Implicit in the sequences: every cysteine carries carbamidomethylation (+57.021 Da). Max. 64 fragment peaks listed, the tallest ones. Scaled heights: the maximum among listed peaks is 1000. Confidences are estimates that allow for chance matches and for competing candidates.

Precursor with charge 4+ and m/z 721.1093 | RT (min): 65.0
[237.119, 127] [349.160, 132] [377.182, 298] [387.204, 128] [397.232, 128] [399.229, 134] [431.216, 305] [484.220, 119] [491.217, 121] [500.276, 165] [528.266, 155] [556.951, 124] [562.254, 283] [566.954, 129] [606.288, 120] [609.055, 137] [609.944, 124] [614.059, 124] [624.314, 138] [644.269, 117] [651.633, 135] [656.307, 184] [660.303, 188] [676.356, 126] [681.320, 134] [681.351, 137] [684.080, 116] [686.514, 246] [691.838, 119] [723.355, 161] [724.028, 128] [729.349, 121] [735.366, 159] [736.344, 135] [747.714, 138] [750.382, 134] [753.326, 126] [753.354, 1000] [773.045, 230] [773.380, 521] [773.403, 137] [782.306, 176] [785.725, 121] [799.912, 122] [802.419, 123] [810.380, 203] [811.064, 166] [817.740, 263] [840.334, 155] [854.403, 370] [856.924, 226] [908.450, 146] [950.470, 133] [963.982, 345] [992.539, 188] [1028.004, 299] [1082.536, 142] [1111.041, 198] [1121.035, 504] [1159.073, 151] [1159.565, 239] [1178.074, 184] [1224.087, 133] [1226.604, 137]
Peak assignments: 377.182: y7²⁺; 431.216: b4; 500.276: a5; 528.266: b5; 656.307: y6; 681.351: y13²⁺; 753.354: y7; 817.740: y22³⁺; 854.403: y8; 856.924: y16²⁺; 950.470: y9-NH3; 1028.004: y19²⁺; 1121.035: y20²⁺; 1226.604: b23-NH3²⁺
Best hit: LTTDPLWENVDVHLSGHLTPGEGEHK (0.90)
Elemental formula: C127H193N35O42
Monoisotopic mass: 2880.4042 Da
Share of listed intensity explained: 34%
Backbone bonds with an ion: 9 of 25
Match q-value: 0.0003
Measured neutral mass: 2880.408 Da
Order not fixed by the main ion series: L1-D4, E8-V10, D11-H13, L14-L18, G21-K26

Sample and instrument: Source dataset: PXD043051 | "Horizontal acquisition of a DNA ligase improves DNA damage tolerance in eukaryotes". Taxonomy: Adineta vaga. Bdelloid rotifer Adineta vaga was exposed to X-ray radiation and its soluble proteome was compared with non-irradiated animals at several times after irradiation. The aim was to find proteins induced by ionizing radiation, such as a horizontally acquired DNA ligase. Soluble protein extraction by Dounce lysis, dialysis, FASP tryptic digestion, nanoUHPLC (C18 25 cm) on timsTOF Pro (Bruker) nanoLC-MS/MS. Experimental condition: material: whole animal soluble protein extract. The peptides result from digestion with trypsin. Mass spectrometer used: timsTOF Pro.